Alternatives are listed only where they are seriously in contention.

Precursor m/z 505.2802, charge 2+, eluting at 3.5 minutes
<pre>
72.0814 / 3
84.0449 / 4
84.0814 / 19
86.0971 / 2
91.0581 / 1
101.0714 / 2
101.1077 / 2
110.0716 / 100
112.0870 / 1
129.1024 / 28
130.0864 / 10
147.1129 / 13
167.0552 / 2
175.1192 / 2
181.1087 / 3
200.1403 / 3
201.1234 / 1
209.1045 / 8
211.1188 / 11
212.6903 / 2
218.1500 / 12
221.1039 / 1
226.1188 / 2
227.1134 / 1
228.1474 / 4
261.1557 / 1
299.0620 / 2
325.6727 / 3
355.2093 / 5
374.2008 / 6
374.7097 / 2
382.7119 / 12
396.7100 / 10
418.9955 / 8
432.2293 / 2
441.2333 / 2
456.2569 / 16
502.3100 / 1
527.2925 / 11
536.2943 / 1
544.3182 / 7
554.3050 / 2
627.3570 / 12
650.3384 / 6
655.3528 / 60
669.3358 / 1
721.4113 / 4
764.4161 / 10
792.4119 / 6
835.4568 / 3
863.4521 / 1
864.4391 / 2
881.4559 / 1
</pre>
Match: ARIDAQHAK
Probability correct: 0.99
Chemical formula: C42H72N16O13
Theoretical neutral mass: 1008.5465 Da
Intensity explained: 83%
Bonds covered: 7 of 8
Source protein: Propionyl-CoA carboxylase beta chain (SAMN04488557_1583, A0A1I7NCN1)
Neutral mass: 1008.546 Da
Residues the ladder does not order: A1-R2
Assignments: y1 = 147.1129 | y2 = 218.1500 | y3 = 355.2093 | y5 = 554.3050 | y6 = 669.3358 | b2 = 228.1474 | b4 = 456.2569 | b5 = 527.2925 | b6 = 655.3528 | b7 = 792.4119 | b7^2 = 396.7100 | b8 = 863.4521 | b8^2 = 432.2293 | y1-H2O = 129.1024 | y1-NH3 = 130.0864 | y2-H2O = 200.1403 | y2-NH3 = 201.1234 | b2-NH3 = 211.1188 | a6 = 627.3570 | a7 = 764.4161 | a8 = 835.4568 | int HA-CO = 181.1087 | int HA = 209.1045 | immonium Q-NH3 = 84.0449 | immonium K-NH3 = 84.0814 | immonium L/I = 86.0971 | immonium Q = 101.0714 | immonium K = 101.1077 | immonium H = 110.0716 | immonium R-NH3 = 112.0870

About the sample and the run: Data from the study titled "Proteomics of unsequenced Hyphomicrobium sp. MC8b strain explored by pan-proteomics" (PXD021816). This one is from Hyphomicrobium sp. MC8b. Recorded for this sample: strain: MC8b; material: cells; medium: mineral minimal medium; time: exponential phase; genome: PRJEB40967. The protease here was trypsin. Which instrument? Q Exactive HF.